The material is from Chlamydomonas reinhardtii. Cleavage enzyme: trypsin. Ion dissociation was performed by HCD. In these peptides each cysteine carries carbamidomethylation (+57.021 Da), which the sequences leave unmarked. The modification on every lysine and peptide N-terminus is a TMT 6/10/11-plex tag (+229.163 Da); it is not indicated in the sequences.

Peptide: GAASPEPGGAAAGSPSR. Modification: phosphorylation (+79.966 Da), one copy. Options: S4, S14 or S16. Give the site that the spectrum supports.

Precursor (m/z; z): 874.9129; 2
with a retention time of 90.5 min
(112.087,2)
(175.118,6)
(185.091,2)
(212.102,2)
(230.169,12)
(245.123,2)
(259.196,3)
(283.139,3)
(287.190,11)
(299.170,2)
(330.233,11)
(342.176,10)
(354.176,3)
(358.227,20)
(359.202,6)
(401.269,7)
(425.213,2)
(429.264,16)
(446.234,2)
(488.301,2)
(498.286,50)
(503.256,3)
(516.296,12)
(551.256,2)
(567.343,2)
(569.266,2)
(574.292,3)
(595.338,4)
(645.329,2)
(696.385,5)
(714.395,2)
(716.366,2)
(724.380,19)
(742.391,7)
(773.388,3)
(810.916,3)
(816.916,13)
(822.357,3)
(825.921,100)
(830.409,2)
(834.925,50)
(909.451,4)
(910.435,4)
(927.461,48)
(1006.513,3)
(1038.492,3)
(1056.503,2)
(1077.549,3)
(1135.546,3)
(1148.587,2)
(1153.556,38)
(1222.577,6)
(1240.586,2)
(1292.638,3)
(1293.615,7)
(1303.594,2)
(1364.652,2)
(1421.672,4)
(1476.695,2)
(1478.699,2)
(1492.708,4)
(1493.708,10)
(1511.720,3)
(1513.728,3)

Modified at S4: GAAS[+79.9663]PEPGGAAAGSPSR. Looking at y5 at 503.256, y11 at 927.461 and y13 at 1153.556, the match is with S4, not with S14. The assignment to S4 agrees with y3 at 359.202, y11 at 927.461 and y13 at 1153.556, while the assignment to S16 does not.

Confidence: very strong
Assignments:
imm(R-NH3)	112.087
y1	175.118
internal-SP	185.091
internal-PGG	212.102
tag ion	230.169
y2-NH3	245.123
a1	259.196
internal-PGGA	283.139
b1	287.190
a2	330.233
y3-NH3	342.176
internal-PGGAA	354.176
b2	358.227
y3	359.202
a3	401.269
internal-PGGAAA	425.213
b3	429.264
y4	446.234
b4-H3PO4	498.286
y5	503.256
y6	574.292
b5-H3PO4	595.338
y7	645.329
y8	716.366
b6-H3PO4	724.380
y9	773.388
b6	822.357
parent-H3PO4 2+	825.921
y10	830.409
y11-H2O	909.451
y11-NH3	910.435
y11	927.461
b10-H3PO4	1006.513
y12-H2O	1038.492
y12	1056.503
b11-H3PO4	1077.549
y13-H2O	1135.546
b12-H3PO4	1148.587
y13	1153.556
y14-H3PO4	1222.577
b14-H3PO4	1292.638
y15-H3PO4	1293.615
b13	1303.594
y16-H3PO4	1364.652